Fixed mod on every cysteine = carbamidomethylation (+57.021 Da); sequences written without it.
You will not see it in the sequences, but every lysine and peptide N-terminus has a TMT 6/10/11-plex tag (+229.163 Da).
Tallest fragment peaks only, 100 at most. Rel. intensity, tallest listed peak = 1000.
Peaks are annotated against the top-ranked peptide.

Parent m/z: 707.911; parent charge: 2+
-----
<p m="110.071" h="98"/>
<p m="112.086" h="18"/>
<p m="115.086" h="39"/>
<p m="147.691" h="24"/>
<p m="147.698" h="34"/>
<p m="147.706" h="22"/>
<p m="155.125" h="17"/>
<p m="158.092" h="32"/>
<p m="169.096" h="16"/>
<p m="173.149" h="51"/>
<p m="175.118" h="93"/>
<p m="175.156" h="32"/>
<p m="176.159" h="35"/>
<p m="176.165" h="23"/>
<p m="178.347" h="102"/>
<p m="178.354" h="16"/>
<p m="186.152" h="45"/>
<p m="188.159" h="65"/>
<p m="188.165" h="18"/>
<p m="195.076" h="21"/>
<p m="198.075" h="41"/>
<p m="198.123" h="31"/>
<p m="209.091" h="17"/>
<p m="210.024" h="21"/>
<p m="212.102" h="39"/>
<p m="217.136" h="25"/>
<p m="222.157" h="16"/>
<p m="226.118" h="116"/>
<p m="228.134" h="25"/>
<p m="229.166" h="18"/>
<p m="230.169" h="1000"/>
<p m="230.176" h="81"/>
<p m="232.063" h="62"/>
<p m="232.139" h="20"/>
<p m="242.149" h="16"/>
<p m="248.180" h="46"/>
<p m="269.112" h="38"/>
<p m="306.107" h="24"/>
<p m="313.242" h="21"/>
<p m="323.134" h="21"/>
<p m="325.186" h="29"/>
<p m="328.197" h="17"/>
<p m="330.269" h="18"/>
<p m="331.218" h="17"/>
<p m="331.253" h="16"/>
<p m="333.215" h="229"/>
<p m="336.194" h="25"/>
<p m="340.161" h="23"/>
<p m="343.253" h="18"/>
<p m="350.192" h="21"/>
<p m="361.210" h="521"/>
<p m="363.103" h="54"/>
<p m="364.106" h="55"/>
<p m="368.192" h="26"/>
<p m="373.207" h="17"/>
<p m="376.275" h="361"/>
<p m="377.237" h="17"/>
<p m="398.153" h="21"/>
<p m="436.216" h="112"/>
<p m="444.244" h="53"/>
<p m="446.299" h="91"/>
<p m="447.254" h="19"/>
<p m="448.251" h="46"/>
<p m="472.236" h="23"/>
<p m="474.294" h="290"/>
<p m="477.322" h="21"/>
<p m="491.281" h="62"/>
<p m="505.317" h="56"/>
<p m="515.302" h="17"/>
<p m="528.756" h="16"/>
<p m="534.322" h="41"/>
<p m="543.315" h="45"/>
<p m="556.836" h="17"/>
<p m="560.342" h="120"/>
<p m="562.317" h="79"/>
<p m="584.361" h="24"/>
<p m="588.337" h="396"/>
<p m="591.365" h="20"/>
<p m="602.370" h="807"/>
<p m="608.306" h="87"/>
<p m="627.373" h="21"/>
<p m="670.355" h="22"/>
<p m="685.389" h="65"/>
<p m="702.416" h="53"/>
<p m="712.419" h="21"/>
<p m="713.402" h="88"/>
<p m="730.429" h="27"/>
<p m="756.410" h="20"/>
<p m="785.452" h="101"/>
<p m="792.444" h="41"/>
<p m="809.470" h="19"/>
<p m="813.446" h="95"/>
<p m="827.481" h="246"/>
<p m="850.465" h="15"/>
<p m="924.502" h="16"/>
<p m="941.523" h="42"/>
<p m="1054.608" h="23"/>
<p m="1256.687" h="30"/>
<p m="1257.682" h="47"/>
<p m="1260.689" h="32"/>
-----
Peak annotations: y(1) 376.275; y(2) 505.317; y(3) 602.370; y(4) 730.429; y(5) 827.481; y(6) 941.523; y(7) 1054.608; b(1) 361.210; b(2) 474.294; b(3) 588.337; b(4) 685.389; b(5) 813.446; y(3)-H2O 584.361; y(4)-H2O 712.419; y(4)-NH3 713.402; y(5)-H2O 809.470; y(6)-NH3 924.502; a(1) 333.215; a(2) 446.299; a(3) 560.342; a(5) 785.452; int(PQ-CO) 198.123; int(NP) 212.102; int(PQ) 226.118; int(LN) 228.134; int(LNP) 325.186; int(NPQ) 340.161; tag ion 230.169
Assignment: MLNPQPEK
Certainty: 99%
Mods: only the fixed ones
Molecular formula: C57[13C]8H109N13[15N]2O17S
Share of listed intensity explained: 66%
Cleavages seen: 7 of 7
Organism: Homo sapiens
Cleavage: one end was not made by the enzyme
Order taken from the database: none

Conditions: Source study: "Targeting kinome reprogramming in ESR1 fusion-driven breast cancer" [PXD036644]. Organisms in this study: Homo sapiens and Mus musculus. Conditions of this sample: material: patient-derived xenograft tumor; clinical group: ER-positive breast cancer; fraction: 05. Enzyme: trypsin. Tandem mass spectra were obtained on LTQ Orbitrap by means of HCD fragmentation.